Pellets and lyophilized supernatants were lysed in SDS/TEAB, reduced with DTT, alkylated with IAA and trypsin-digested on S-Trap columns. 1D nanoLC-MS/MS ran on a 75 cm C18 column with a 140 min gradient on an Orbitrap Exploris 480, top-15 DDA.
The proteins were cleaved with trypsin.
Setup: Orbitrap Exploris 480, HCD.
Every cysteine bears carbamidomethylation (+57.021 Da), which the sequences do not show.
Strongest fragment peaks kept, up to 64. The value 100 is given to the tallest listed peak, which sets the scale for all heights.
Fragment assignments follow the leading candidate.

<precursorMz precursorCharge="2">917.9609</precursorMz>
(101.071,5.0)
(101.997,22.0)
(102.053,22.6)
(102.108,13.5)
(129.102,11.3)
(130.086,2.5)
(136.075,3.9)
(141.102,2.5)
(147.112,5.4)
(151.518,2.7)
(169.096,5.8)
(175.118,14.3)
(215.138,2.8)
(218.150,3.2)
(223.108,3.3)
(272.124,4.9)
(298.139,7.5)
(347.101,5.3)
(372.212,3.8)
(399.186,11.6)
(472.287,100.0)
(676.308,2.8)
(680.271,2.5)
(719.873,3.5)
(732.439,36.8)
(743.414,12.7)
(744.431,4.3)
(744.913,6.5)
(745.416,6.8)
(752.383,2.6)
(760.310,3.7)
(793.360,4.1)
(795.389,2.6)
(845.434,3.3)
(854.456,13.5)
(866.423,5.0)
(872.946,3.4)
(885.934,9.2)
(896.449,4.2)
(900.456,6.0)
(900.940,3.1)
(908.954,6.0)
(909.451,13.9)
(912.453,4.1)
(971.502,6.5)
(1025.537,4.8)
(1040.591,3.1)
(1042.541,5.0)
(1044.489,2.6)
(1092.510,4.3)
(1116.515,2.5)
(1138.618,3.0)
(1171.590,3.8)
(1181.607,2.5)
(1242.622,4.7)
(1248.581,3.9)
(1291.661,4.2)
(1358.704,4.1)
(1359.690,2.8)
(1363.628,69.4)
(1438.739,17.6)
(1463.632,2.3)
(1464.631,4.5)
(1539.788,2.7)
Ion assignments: y1 175.118; y4 472.287; y6 743.414; y13++ 744.913; b3 347.101; b6 680.271; b7 793.360; b10 1092.510; b12 1363.628; y8-NH3 912.453; y9-NH3 1025.537; y10-NH3 1138.618; y12-NH3 1358.704; prec-H2O++ 908.954; prec-NH3++ 909.451; immonium Y 136.075; y13++ M+1 745.416
Top candidate: GCEIGYILADRDPVTR 0.90
Chemical formula: C78H127N23O26S
Mass error: +1.6 ppm
Explained intensity: 47%
Bonds covered: 6 of 15